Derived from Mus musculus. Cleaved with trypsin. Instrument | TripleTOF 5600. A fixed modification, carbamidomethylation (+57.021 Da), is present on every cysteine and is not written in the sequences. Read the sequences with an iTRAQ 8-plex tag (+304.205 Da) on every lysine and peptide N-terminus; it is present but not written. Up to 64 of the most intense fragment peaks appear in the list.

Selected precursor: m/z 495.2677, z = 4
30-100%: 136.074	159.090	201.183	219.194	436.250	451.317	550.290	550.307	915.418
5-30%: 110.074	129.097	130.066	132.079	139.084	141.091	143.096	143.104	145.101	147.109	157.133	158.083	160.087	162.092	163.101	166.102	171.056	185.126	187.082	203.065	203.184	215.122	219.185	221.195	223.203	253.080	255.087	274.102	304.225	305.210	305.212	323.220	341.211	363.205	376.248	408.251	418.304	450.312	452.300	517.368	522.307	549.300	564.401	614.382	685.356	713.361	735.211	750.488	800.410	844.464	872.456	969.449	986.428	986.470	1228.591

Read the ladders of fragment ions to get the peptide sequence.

Neutral precursor mass: 1977.042 Da, from m/z 495.2677 at charge 4+.

y series, C-terminal end first, starting from the mass of water plus a proton (19.018):
y1 451.317: +432.299 = K(+304.21)
y2 564.401: +113.084 = L/I
y3 750.488: +186.087 = W
MH+ - last y ion: 1227.56 = a stretch of undetermined residues

Start at 1.007 (a proton) and follow the b series from the N-terminus:
b1 436.250: +435.243 = M with the terminal +304.21
b2 550.290: +114.040 = N
b3 713.361: +163.071 = Y
b5 915.418: +202.057 = maybe D + S; order not shown
b6 986.470: +71.052 = A
b8 1228.591: +242.121 = maybe E + L/I, or N + Q; order not shown
Delta (MH+ - H2O - last b): 731.45 = a stretch of undetermined residues

Putting the steps together: MNY<202.057>A<242.121>WLK. This is not a full sequence. Read L as L or I.

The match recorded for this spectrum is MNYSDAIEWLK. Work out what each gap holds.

The gap of 202.057 is SD, calculated 202.059.
The gap of 242.121 is IE, calculated 242.127.
Its calculated mass is 1977.049 Da, and the precursor gives 1977.042.

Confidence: 0.99
Peaks accounted for: y1 at 451.317, y2 at 564.401, y3 at 750.488, b1 at 436.250, b2 at 550.290, b3 at 713.361, b5 at 915.418, b6 at 986.470, b8 at 1228.591, a1 at 408.251, a2 at 522.307, a3 at 685.356, int AI-CO at 157.133, int AI at 185.126, int SD at 203.065, int SDA at 274.102, immonium Y at 136.074, immonium W at 159.090, tag ion at 305.212